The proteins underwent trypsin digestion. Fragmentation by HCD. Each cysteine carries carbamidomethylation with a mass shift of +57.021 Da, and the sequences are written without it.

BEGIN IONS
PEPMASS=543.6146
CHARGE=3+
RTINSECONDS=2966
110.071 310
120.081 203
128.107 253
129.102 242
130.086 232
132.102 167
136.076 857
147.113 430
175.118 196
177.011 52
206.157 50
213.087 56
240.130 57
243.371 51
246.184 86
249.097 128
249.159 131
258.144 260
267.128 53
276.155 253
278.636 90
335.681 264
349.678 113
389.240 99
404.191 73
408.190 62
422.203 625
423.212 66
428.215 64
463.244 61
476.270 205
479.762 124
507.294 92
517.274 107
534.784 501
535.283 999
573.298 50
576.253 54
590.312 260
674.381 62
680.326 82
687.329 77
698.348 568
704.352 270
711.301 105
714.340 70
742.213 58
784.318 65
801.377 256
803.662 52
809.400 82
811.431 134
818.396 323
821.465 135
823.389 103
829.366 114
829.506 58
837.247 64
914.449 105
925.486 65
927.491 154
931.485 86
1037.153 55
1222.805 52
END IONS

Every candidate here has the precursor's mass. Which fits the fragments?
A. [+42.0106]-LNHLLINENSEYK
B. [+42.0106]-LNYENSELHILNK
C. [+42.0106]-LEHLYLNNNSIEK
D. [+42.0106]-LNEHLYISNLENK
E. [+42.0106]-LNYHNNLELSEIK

Select C ([+42.0106]-LEHLYLNNNSIEK). Series b and y, matched ions: 1 for A, 1 for B, 14 for C, 4 for D and 3 for E.

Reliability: 99%
Fragment matches: 535.283 is b4, 136.076 is imm(Y), 422.203 is b3, 698.348 is b5, 147.113 is y1, 818.396 is y7, 110.071 is imm(H), 704.352 is y6, 590.312 is y5, 258.144 is y2-H2O, 801.377 is y7-NH3, 128.107 is a1, 276.155 is y2, 129.102 is y1-H2O, 130.086 is y1-NH3, 476.270 is y4, 811.431 is b6, 349.678 is b5^2, 517.274 is b4-H2O, 914.449 is y8-NH3, 389.240 is y3, 507.294 is a4, 931.485 is y8, 687.329 is y6-NH3, 404.191 is b3-H2O, 463.244 is b7^2